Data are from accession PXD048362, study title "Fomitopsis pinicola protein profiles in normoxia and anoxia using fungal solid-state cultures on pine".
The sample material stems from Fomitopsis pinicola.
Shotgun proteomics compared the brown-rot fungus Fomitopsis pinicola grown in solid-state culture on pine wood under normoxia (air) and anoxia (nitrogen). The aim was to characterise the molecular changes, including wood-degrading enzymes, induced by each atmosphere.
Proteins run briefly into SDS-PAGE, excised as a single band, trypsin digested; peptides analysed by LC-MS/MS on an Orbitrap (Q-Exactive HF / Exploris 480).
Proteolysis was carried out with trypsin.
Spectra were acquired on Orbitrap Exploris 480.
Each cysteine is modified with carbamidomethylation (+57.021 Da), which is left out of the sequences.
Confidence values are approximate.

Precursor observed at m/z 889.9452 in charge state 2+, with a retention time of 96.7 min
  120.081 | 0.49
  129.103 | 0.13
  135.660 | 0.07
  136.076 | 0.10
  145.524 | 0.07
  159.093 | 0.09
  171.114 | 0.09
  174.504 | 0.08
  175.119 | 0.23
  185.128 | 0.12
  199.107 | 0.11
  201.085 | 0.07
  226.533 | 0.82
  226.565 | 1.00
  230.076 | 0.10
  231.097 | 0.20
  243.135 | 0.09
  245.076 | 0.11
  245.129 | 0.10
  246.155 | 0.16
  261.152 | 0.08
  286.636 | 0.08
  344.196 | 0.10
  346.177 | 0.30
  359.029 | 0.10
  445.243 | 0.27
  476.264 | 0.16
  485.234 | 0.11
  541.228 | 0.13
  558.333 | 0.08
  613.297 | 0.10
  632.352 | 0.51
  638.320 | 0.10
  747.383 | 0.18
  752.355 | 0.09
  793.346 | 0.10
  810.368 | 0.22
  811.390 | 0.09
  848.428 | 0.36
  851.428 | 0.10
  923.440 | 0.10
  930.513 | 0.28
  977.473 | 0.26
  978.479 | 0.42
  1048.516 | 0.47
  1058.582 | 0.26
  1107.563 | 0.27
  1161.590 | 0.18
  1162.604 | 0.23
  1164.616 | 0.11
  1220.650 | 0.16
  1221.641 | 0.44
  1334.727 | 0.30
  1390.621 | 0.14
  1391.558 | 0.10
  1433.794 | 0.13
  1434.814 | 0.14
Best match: TEADAALALLGDYVDNK
Confidence in the match: 90%
Mods: none; Formula: C77H123N19O29; Calculated mass: 1777.8734 Da; Precursor error: +1.4 ppm; Share of listed intensity explained: 14%; Bond coverage: 7 of 16; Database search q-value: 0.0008; Neutral mass: 1777.876 Da
Annotated peaks:
y1-H2O 129.103
imm Y 136.076
b2 231.097
y2 261.152
b6-H2O 541.228
y5 638.320
y7-NH3 793.346
y7 810.368
y8 923.440
y10 1107.563
y11 1220.650
Probably mixed in: IENQQGVDNFDEILAETDGVMVAR [z=3] - y1 175.119, b2 243.135, y2 246.155, y4 476.264, b4 485.234, b5 613.297, y6 632.352, y7 747.383, y8 848.428, y9 977.473, y11 1161.590